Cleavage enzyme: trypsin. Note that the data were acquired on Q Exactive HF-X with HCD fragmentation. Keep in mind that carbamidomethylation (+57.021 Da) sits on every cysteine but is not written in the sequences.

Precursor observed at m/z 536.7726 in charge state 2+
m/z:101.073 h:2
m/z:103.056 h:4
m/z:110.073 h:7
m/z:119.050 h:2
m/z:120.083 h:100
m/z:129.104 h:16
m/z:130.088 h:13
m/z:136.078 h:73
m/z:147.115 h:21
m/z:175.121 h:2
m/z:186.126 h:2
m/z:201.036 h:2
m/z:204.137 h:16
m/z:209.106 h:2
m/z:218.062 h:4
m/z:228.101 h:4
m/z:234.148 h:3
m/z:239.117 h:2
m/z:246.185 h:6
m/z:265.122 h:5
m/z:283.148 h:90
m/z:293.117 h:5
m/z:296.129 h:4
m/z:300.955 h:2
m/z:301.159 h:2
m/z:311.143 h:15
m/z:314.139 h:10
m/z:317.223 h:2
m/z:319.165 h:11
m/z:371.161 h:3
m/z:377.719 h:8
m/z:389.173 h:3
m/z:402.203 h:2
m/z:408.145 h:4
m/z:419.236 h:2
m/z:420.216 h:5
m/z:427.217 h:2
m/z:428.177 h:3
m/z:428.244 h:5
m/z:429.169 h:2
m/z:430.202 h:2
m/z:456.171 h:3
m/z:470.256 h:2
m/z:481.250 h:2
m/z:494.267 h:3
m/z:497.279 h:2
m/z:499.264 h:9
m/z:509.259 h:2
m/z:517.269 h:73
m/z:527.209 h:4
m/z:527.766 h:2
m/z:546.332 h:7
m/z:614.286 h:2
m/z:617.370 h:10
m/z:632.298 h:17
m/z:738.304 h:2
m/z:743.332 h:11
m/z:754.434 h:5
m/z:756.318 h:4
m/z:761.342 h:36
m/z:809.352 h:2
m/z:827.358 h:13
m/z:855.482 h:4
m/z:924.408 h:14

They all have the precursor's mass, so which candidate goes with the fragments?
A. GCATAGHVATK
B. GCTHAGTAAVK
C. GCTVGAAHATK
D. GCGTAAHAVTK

B
b and y ions matched to peaks: 4 for A, 14 for B, 6 for C and 4 for D.

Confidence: 0.99
Marked peaks: 147.115 is y1 | 246.185 is y2 | 317.223 is y3 | 546.332 is y6 | 617.370 is y7 | 754.434 is y8 | 377.719 is y8^2 | 855.482 is y9 | 428.244 is y9^2 | 218.062 is b2 | 456.171 is b4 | 527.209 is b5 | 756.318 is b8 | 827.358 is b9 | 129.104 is y1-H2O | 130.088 is y1-NH3 | 419.236 is y9-H2O^2 | 738.304 is b8-H2O | 809.352 is b9-H2O | 428.177 is a4 | 527.766 is parent-H2O^2 | 110.073 is immonium H